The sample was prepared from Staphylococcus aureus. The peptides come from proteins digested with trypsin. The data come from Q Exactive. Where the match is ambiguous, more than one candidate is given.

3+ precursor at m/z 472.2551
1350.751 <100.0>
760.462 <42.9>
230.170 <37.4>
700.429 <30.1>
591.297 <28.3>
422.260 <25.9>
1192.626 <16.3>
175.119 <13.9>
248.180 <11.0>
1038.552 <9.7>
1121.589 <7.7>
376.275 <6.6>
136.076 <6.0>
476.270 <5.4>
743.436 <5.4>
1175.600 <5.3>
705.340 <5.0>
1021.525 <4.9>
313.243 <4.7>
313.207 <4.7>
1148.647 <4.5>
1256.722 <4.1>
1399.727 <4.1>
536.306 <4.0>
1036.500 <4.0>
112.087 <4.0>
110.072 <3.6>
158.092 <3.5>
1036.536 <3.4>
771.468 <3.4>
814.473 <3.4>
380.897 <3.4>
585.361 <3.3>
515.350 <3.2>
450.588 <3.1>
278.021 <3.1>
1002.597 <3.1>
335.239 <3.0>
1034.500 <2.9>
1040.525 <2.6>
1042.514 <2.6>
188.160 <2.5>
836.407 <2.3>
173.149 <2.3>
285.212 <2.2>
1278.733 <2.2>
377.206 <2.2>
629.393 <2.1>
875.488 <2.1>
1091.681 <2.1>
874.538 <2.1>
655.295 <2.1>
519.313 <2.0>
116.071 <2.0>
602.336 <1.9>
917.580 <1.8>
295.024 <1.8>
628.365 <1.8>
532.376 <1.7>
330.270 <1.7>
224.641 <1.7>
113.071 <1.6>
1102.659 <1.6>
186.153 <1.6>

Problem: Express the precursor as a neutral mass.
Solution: It is 1413.743 Da, since (m/z − 1.00728) × 3 gives that value.

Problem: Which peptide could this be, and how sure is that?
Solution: [TMT6plex]-M[Oxidation]YDNNK[TMT6plex]R
P(correct): 0.99
Runners-up: none found

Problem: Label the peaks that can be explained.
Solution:
immonium R-NH3	112.087
immonium Y	136.076
y1-NH3	158.092
y1	175.119
cleaved tag	230.170
b1	377.206
b2-CH4SO	476.270
y2-NH3	515.350
y2	532.376
b3-CH4SO	591.297
y3-NH3	629.393
b3	655.295
b4-CH4SO	705.340
y4-NH3	743.436
y4	760.462
y5	875.488
y6-NH3	1021.525
y6	1038.552

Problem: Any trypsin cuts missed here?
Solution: 1 found, after K6.

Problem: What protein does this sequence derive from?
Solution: ATP-dependent zinc metalloprotease FtsH (ftsH, A0A0E7WS66), residues 154 to 160 (shared; other genes: 2).

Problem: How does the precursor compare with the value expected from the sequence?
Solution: The calculated m/z equals 472.2553; accordingly, the error equals -0.4 ppm.

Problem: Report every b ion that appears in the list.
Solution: b1 and b3.